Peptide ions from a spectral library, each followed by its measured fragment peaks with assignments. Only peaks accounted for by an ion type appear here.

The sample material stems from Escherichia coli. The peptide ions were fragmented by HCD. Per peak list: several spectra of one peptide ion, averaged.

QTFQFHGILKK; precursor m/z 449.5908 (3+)
"129.102","100" = y1-H2O
"120.081","98" = immonium F
"147.113","42" = y1
"110.072","39" = immonium H
"130.086","32" = y1-NH3
"477.284","17" = y8-NH3²⁺
"101.071","17" = a1
"558.399","16" = y5
"414.693","15" = b7-H2O²⁺
"443.587","12" = p-H2O³⁺
"242.186","10" = internal LK
"348.232","9" = y6²⁺
"421.766","9" = y7²⁺
"275.208","8" = y2
"559.325","8" = y9²⁺
"695.455","7" = y6
"487.230","7" = b4-H2O
"634.298","7" = b5-H2O
"285.134","6" = internal FH
"386.182","6" = b6-H2O²⁺
"842.522","6" = y7
"213.087","6" = b2-NH3
"212.102","6" = b2-H2O
Certainty: confident, 99%